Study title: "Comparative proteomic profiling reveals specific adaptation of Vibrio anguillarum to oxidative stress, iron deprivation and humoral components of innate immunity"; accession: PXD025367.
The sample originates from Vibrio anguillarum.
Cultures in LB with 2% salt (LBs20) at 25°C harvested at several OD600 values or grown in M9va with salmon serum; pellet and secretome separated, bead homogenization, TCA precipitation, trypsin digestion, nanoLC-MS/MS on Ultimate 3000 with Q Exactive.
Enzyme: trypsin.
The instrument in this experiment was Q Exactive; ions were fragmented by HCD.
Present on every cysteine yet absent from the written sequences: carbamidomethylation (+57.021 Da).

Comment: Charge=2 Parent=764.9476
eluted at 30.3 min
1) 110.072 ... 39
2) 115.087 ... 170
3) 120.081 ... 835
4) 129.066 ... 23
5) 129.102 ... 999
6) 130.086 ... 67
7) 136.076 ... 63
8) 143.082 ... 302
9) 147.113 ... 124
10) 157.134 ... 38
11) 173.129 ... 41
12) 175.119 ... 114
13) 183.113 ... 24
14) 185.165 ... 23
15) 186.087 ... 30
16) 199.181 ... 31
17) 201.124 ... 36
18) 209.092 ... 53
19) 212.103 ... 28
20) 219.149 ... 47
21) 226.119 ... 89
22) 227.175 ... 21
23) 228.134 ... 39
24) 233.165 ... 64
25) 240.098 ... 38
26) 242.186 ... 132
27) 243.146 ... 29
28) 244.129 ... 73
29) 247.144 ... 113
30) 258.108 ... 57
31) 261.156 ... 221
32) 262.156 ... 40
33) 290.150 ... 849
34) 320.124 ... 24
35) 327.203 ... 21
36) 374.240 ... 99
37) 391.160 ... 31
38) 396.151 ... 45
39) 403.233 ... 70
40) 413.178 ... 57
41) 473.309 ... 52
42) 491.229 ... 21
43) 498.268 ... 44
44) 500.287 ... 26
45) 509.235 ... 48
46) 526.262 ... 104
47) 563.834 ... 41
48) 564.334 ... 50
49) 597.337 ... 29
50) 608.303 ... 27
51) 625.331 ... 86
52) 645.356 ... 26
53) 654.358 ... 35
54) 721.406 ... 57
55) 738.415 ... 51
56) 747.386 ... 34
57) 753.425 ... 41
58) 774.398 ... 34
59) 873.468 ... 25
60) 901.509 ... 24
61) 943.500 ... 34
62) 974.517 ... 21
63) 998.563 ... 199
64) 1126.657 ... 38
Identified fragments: 147.113 y1 +K, 261.156 y2 +N, 374.240 y3 +I, 473.309 y4 +V, 901.509 y9, 998.563 y10 +P, 1126.657 y11 +K, 563.834 y11^2, 143.082 b1 +[+43.0058]-V, 290.150 b2 +F, 403.233 b3 +I, 943.500 b9, 129.102 y1-H2O, 130.086 y1-NH3, 243.146 y2-H2O, 244.129 y2-NH3, 115.087 a1, 262.156 a2, 228.134 internal NI, 242.186 internal IK, 327.203 internal NIV, 413.178 internal PGSGN, 526.262 internal PGSGNI, 120.081 Imm-F, 564.334 y11^2 iso1
ID: [+43.0058]-VFIKPGSGNIVINK
Confidence: 0.90
Modifications: carbamylation on the N-terminus; Calculated mass: 1527.8773 Da; Precursor error: +2.2 ppm; Intensity explained: 74%; Bond coverage: 10 of 13; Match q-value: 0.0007; Taxon: Vibrio anguillarum; Neutral mass: 1527.881 Da; Order not shown by the fragments: G6-N9